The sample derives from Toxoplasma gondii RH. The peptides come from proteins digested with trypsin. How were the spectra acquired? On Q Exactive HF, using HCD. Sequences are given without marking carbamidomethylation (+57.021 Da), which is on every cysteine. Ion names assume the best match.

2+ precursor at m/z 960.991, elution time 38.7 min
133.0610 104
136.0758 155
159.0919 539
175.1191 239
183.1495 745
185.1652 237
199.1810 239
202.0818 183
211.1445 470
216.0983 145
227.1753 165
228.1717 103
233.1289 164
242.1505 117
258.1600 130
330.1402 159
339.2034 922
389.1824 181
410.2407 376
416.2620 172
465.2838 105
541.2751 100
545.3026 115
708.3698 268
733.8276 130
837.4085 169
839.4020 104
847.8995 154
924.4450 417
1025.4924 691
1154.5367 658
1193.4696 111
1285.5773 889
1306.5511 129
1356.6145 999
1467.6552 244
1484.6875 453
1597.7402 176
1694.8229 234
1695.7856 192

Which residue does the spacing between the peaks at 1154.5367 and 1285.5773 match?
A gap of 131.0406 fits methionine (M), residue mass 131.0405.

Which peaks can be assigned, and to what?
{"175.1191": "y1 +R", "416.2620": "y3 +QL", "545.3026": "y4 +E", "708.3698": "y5 +Y", "837.4085": "y6 +E", "924.4450": "y7 +S", "1025.4924": "y8 +T", "1154.5367": "y9 +E", "1285.5773": "y10 +M", "1356.6145": "y11 +A", "1484.6875": "y12 +Q", "1694.8229": "y14 +PL", "847.8995": "y14++", "227.1753": "b2 +LL", "1467.6552": "y12-NH3", "733.8276": "y12-H2O++", "839.4020": "y14-NH3++", "199.1810": "a2", "183.1495": "int(LP-CO)", "211.1445": "int(LP)", "242.1505": "int(LQ)", "339.2034": "int(PLQ)", "410.2407": "int(PLQA)", "136.0758": "imm Y"}

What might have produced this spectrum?
* LLPLQAMETSEYEQLR | very high

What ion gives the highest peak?
m/z 1356.6145 represents y11, namely the last 11 residues (AMETSEYEQLR), charge 1+.

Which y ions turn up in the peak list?
y1, y3, y4, y5, y6, y7, y8, y9, y10, y11, y12 and y14.

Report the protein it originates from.
Rhoptry protein ROP8 (TGVEG_363030, V5B6B7), residues 555 to 570 (other genes whose proteins hold it: 1).

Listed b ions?
b2.